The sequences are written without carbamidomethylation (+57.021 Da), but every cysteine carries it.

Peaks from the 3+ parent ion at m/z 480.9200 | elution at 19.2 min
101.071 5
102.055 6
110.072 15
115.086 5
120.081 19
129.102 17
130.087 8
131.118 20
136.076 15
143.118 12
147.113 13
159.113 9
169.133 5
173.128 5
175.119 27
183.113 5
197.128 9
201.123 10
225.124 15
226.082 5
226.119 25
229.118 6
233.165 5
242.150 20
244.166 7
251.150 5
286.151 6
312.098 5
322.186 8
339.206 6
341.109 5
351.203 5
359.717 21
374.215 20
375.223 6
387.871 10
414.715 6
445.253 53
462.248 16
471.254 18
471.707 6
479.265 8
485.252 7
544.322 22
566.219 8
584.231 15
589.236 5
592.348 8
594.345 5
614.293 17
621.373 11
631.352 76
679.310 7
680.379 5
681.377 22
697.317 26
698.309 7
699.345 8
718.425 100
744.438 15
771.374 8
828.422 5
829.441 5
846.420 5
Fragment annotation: 101.071 immonium Q, 102.055 a1, 175.119 y1, 226.082 b2-H2O, 242.150 internal VAA, 286.151 y2-NH3, 339.206 internal PQL, 341.109 b3-H2O, 374.215 y3, 445.253 y4, 544.322 y5, 566.219 b5-H2O, 584.231 b5, 631.352 y6, 679.310 b6-H2O, 697.317 b6, 744.438 y7
Suggested sequence: ENDPQLLSVAAQR (near certain)
Modified residues: none; Chemical formula: C60H101N19O22; Share of listed intensity explained: 37%; Backbone bonds with an ion: 7 of 12; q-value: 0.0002; Protein: Outer membrane protein TolC (tolC, Q9K2Y1); Protein positions: 34-46; Taxon: Vibrio cholerae; Order not fixed by the main ion series: E1-Q5, A11-Q12

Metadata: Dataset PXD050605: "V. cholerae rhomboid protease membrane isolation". The analysed material came from Vibrio cholerae O1 biovar El Tor str. N16961. Sample conditions: strain: N16961; material: membrane fraction; fraction: gel band 10. Digestion enzyme: trypsin. The mass spectrometer was Orbitrap Fusion Lumos.